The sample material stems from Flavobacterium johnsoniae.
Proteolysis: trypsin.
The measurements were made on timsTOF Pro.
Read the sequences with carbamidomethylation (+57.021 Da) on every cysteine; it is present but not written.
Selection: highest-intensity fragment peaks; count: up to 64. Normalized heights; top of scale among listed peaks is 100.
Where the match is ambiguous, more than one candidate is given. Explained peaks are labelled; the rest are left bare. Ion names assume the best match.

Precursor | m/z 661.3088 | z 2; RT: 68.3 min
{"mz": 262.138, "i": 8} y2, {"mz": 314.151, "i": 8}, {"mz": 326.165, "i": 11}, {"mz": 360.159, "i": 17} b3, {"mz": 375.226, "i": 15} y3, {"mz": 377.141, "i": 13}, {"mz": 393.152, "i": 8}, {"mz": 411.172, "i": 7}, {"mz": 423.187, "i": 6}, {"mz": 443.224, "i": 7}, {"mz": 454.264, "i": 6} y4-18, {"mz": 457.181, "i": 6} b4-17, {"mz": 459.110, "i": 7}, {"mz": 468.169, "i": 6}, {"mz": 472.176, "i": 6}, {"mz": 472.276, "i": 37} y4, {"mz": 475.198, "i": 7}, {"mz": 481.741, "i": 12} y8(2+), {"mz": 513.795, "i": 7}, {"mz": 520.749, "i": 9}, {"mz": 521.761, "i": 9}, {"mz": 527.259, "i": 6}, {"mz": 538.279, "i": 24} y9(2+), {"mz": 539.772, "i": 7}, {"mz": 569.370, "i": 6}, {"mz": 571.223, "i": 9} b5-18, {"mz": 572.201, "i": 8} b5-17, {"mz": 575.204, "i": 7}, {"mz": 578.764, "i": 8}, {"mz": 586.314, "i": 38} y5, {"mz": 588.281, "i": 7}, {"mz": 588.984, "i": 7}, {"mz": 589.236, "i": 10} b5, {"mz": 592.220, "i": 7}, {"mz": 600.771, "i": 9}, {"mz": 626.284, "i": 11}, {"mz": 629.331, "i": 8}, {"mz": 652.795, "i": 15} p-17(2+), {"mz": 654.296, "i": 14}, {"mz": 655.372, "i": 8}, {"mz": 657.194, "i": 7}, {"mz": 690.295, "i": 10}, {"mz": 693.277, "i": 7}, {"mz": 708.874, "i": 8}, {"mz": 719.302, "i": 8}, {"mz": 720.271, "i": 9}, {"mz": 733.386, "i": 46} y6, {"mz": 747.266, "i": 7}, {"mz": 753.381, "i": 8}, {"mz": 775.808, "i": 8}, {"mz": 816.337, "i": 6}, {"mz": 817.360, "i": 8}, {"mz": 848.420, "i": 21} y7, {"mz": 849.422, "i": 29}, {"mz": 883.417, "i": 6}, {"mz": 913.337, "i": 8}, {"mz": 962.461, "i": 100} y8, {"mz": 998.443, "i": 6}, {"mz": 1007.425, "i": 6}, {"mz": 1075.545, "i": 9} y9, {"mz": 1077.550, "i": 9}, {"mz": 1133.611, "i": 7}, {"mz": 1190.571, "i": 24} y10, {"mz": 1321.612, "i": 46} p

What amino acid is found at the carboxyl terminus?
It is lysine (K).

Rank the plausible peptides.
MDLNDFNPIDK
Confidence: confident
Could also be: -